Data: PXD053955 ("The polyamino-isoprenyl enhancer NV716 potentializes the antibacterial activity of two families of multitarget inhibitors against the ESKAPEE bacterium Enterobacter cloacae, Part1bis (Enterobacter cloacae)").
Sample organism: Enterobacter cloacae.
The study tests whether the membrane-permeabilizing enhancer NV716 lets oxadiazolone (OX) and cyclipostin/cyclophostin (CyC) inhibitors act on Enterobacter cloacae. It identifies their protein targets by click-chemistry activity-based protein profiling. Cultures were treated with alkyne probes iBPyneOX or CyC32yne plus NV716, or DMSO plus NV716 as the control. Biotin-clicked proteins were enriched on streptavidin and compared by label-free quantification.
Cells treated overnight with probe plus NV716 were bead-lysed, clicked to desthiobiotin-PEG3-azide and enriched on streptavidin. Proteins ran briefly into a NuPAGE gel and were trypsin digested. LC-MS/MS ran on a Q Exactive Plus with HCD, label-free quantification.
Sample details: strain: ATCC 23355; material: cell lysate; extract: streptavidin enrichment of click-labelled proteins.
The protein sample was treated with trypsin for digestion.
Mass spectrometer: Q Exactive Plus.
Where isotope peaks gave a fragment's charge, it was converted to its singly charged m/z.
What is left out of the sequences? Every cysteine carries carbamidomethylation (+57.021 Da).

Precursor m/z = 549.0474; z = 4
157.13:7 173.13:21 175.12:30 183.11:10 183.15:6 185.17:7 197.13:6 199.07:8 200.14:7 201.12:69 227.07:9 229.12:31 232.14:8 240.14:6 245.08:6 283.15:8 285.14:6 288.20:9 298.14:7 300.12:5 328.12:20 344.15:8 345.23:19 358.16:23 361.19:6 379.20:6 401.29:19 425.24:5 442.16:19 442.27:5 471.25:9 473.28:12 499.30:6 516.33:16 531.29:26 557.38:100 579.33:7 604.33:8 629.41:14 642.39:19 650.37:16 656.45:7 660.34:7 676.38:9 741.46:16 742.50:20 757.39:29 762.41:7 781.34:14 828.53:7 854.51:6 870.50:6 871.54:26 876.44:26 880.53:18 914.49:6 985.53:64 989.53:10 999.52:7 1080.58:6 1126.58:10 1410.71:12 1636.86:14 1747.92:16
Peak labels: {"y1": 175.12, "y2": 288.20, "y4": 473.28, "y5": 604.33, "y8": 876.44, "y9": 989.53, "y10": 1126.58, "y12": 1410.71, "y13++": 762.41, "y14": 1636.86, "b2": 229.12, "y15-NH3": 1747.92, "b3-H2O": 298.14, "b11-H2O++": 650.37, "a2": 201.12, "internal SIQL": 442.27}
Candidates, best first:
1) LDSIQLLHFHLGSQMANIR	high, 99%
Elemental formula: C97H157N29O27S
Calculated monoisotopic mass: 2192.1524 Da
Error: +3.7 ppm
Matched intensity: 29%
Precursor neutral mass: 2192.160 Da
Residues the ladder does not order: L1-D2, S3-Q5, H8-F9, G12-Q14, A16-N17